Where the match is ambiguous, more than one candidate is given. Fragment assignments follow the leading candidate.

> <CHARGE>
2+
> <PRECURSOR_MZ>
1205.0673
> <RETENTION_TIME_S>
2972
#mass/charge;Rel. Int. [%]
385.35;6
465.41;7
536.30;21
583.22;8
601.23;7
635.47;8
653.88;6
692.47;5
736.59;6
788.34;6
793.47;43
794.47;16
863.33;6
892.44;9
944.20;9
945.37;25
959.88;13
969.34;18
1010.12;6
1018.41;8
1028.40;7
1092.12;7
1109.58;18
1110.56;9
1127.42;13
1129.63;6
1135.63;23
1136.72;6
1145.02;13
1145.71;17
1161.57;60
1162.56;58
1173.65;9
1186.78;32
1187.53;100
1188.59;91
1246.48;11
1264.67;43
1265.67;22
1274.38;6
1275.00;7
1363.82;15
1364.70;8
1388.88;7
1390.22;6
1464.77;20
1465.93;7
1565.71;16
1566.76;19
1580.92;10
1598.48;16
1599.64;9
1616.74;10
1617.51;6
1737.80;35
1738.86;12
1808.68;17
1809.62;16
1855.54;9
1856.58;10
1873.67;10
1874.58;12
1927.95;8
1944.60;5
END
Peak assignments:
ion	m/z
y5	465.41
y6	536.30
y7	635.47
y8	736.59
y9	793.47
y10	892.44
y12	1135.63
y13	1264.67
y14	1363.82
y15	1464.77
y16	1565.71
y18	1737.80
y20++	969.34
b5	601.23
b9	945.37
b15	1616.74
b5-H2O	583.22
b10-H2O	1028.40
b11-H2O	1127.42
b19-NH3	1927.95
a10	1018.41
y9 isotope	794.47
y12 isotope	1136.72
y13 isotope	1265.67
y14 isotope	1364.70
y15 isotope	1465.93
y18 isotope	1738.86
Likeliest peptide: EDEVQAGDTTVEDQVGTVASGPAK[Label:13C(6)]
Match probability: 99%
Other possibilities: none
Elemental formula: C92[13C]6H159N27O43; Error: -3.6 ppm; Share of listed intensity explained: 39%; Backbone bonds with an ion: 14 of 23; Source protein: Leucine-rich repeat flightless-interacting protein 1 (Lrrfip1, Q3UZ39); Position in protein: 409-432; Species: Mus musculus; Observed mass: 2408.120 Da

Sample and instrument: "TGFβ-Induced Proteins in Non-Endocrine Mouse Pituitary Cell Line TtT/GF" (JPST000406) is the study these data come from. Sample origin: Mus musculus. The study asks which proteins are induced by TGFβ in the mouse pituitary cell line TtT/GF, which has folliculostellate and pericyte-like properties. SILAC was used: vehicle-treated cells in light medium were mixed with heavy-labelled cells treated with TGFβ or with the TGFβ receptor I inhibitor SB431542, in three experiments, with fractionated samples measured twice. Proteolytic enzyme: trypsin. Source instrument: LTQ Orbitrap. Fragment masses are of low resolution, good to about 0.5 m/z.